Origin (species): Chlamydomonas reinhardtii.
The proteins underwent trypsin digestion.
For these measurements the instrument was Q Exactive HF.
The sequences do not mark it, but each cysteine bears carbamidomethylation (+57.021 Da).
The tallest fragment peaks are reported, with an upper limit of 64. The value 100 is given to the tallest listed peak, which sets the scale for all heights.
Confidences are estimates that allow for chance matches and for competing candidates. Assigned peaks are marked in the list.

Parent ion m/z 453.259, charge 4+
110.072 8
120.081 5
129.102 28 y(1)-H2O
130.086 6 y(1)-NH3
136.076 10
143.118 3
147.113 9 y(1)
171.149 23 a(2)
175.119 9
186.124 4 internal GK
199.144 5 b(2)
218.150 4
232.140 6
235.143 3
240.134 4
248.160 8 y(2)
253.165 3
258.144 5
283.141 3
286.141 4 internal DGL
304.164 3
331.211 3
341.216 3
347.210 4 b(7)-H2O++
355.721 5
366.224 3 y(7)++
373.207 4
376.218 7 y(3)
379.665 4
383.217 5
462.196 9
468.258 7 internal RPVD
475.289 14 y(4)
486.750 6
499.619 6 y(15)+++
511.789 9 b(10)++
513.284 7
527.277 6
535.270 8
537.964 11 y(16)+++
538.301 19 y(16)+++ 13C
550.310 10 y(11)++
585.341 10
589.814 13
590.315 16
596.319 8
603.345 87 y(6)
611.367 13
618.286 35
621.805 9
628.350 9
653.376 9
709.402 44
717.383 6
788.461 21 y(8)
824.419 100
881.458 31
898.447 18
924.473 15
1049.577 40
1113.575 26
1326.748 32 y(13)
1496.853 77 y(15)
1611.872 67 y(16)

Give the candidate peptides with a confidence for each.
1. VVDGLARPVDGKGAVQTK | high, 99%

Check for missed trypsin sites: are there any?
Uncut after K12; total 1.

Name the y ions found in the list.
y1, y2, y3, y4, y6, y7, y8, y11, y13, y15 and y16.